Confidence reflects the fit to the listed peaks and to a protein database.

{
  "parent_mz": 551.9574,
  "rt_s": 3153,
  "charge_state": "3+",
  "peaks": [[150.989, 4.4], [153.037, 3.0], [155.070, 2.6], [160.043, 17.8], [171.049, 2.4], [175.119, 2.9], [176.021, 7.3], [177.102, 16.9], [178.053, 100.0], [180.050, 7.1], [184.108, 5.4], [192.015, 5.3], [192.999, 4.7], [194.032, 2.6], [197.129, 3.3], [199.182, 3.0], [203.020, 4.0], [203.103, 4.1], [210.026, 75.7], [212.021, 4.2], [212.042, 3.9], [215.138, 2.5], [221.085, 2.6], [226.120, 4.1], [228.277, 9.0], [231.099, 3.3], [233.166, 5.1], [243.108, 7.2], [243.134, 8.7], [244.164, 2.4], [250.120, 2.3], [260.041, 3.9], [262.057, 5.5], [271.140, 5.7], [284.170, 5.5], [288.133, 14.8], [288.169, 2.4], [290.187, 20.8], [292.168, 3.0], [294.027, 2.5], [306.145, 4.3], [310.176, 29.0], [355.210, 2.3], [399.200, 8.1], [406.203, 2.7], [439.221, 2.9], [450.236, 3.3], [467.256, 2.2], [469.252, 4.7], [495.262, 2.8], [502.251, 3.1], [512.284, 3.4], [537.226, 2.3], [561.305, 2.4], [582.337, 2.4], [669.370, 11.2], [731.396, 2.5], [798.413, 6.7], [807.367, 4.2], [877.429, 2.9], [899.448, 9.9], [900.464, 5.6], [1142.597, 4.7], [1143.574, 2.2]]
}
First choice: (+57.02)-VNQIGSVTESINAHK [40%]
Measured neutral mass: 1652.850 Da
Fragment assignments:
m/z 271.140: b2
m/z 284.170: y2
m/z 355.210: y3
m/z 399.200: b3
m/z 450.236: y8(2+)
m/z 469.252: y4
m/z 495.262: b4-NH3
m/z 512.284: b4
m/z 582.337: y5
m/z 669.370: y6
m/z 798.413: y7

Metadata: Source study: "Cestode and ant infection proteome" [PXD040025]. Origin (species): Temnothorax nylanderi. Proteins were proteolysed with trypsin. The fragmentation method was HCD, and the measurements were made on Q Exactive HF.